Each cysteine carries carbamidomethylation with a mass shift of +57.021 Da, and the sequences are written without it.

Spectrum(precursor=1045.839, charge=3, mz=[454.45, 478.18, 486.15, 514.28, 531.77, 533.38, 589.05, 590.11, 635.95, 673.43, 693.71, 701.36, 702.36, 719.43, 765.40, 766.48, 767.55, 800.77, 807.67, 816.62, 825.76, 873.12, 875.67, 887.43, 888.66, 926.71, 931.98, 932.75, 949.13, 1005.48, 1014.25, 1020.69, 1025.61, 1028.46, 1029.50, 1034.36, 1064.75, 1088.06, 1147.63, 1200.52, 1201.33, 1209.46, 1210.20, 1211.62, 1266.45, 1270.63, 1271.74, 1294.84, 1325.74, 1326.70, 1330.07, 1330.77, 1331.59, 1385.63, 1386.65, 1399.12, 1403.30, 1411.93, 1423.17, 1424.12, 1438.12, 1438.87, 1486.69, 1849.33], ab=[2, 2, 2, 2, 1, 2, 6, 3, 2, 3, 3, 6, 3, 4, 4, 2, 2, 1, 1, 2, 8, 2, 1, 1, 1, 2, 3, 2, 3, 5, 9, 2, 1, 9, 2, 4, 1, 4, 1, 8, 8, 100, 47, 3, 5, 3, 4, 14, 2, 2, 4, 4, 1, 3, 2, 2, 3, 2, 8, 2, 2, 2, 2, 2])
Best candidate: QYGEAGLPENTINVYTN[+0.9840]GHAGQSLAAYAPK
Estimated confidence: 85%
Not ruled out: other, probability 15%
Explained intensity: 36%
Cleavages seen: 5 of 29
Protein: Glutamate synthase, large subunit (gltB, A0A0H3KEH4)
Location: 1250-1279
Protein's organism: Staphylococcus aureus
Order taken from the database: Q1-L7, P8-I12, N13-T16, G18-A20, G21-K30
Assigned peaks: 701.36: b7-H2O | 719.43: b7 | 931.98: y18++ | 1005.48: y10 | 1209.46: y23++ | 1270.63: y13 | 1385.63: y14 | 1386.65: y14 M+1

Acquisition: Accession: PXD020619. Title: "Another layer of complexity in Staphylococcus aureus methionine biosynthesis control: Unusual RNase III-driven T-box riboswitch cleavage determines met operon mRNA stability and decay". The sample material stems from Staphylococcus aureus subsp. aureus str. Newman. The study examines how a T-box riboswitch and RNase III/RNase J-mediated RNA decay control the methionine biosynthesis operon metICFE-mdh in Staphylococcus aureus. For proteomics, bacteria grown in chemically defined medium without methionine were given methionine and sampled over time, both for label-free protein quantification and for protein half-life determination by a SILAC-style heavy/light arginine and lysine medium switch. Recorded for this sample: strain: Newman; material: cells; medium: chemically defined medium without methionine; treatment: methionine addition after methionine deprivation; dose: 10 mM methionine. The proteins were cleaved with trypsin. MS2 resolution: low (0.5 m/z tolerance).